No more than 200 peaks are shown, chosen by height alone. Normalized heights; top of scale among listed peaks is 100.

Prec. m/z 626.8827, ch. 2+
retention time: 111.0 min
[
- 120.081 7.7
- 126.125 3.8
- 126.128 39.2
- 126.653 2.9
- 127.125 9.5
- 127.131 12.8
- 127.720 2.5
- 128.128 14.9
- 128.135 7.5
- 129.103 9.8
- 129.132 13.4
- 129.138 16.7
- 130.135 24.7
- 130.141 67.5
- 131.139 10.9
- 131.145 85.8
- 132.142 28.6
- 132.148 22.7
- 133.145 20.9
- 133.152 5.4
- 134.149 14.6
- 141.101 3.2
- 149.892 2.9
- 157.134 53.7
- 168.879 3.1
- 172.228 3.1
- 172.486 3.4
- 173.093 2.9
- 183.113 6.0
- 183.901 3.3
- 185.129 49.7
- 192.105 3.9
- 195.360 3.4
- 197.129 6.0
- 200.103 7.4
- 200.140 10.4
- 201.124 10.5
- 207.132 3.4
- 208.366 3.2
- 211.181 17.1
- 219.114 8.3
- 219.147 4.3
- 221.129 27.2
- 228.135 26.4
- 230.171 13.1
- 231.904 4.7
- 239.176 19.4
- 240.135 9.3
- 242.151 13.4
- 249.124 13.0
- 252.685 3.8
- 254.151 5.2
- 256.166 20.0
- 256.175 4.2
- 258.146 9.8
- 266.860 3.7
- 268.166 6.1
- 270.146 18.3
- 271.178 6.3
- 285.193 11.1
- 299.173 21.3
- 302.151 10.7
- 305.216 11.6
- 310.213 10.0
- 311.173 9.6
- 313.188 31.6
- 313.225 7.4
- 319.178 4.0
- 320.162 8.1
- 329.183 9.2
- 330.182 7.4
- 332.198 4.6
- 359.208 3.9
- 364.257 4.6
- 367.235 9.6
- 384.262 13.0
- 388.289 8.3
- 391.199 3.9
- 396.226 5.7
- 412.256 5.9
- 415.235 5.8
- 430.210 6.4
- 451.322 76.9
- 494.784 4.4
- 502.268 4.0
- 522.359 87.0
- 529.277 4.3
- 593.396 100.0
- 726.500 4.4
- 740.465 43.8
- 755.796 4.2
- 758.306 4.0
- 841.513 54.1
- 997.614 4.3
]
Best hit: ALAGVTFAAK(+304.21)
Assignment confidence: very strong, 99%
PTMs: a TMTpro tag on K10 | Calculated mass: 1251.7512 Da | Explained intensity: 78% | Bond coverage: 8 of 9 | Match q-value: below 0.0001 | Source protein: BAR/IMD domain-containing adapter protein 2 (Baiap2, Q8BKX1) | Neutral mass: 1251.751 Da | Order not fixed by the main ion series: A1-L2
Peak assignments: immonium F = 120.081, tag reporter = 126.125, tag reporter = 126.128, tag reporter = 127.125, tag reporter = 127.131, tag reporter = 128.128, tag reporter = 128.135, tag reporter = 129.132, tag reporter = 129.138, tag reporter = 130.135, tag reporter = 130.141, tag reporter = 131.139, tag reporter = 131.145, tag reporter = 132.142, tag reporter = 132.148, tag reporter = 133.145, tag reporter = 133.152, tag reporter = 134.149, a2 = 157.134, int VT-H2O = 183.113, b2 = 185.129, int VT = 201.124, int FA = 219.114, int TF-CO = 221.129, int AGV = 228.135, int GVT-H2O = 240.135, int LAG = 242.151, int TF = 249.124, b3 = 256.166, int GVT = 258.146, a4 = 285.193, int TFA-H2O = 302.151, intact tag = 305.216, b4 = 313.188, int TFA = 320.162, int AGVT = 329.183, a5 = 384.262, int TFAA = 391.199, b5 = 412.256, y1 = 451.322, y2 = 522.359, y3 = 593.396, y4 = 740.465, y5 = 841.513

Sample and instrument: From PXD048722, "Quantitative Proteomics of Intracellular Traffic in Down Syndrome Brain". The sample was obtained from Mus musculus. Recorded for this sample: strain: Ts65Dn x B6C3F1 offspring; material: cerebral cortex synaptic fraction; extract: Triton-insoluble synaptic fraction. Proteins were subjected to digestion with trypsin. What were the spectra measured on? Orbitrap Fusion.